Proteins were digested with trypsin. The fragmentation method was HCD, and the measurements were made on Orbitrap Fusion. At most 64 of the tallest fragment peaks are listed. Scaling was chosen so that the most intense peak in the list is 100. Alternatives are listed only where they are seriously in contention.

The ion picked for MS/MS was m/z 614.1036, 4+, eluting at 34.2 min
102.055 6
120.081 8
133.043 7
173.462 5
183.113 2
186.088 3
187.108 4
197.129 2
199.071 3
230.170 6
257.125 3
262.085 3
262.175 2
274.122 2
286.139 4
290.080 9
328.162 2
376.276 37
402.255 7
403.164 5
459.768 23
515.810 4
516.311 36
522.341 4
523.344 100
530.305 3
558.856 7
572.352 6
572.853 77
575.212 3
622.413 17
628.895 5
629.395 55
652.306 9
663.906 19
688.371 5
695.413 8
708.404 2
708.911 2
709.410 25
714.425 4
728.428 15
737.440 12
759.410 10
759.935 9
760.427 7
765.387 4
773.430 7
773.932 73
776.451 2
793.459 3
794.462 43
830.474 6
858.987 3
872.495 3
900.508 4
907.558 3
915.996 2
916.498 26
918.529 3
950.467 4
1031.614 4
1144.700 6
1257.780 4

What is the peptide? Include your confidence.
[TMT6plex]-TK[TMT6plex]DDIIIC[Carbamidomethyl]EIGDVFK[TMT6plex]
Match confidence: 0.99

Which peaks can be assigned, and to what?
102.055 is immonium E, 120.081 is immonium F, 133.043 is immonium C(cam), 230.170 is intact tag, 262.085 is int C[Carbamidomethyl]E-CO, 262.175 is y2²⁺, 274.122 is int IC[Carbamidomethyl], 286.139 is int IGD, 290.080 is int C[Carbamidomethyl]E, 376.276 is y1, 402.255 is b3²⁺, 403.164 is int IC[Carbamidomethyl]E, 459.768 is b4²⁺, 516.311 is b5²⁺, 523.344 is y2, 572.853 is b6²⁺, 622.413 is y3, 629.395 is b7²⁺, 708.404 is y14³⁺, 709.410 is b8²⁺, 737.440 is y4, 773.932 is b9²⁺, 776.451 is y5-H2O, 794.462 is y5, 830.474 is b10²⁺, 858.987 is b11²⁺, 916.498 is b12²⁺, 918.529 is b4, 1031.614 is b5, 1144.700 is b6, 1257.780 is b7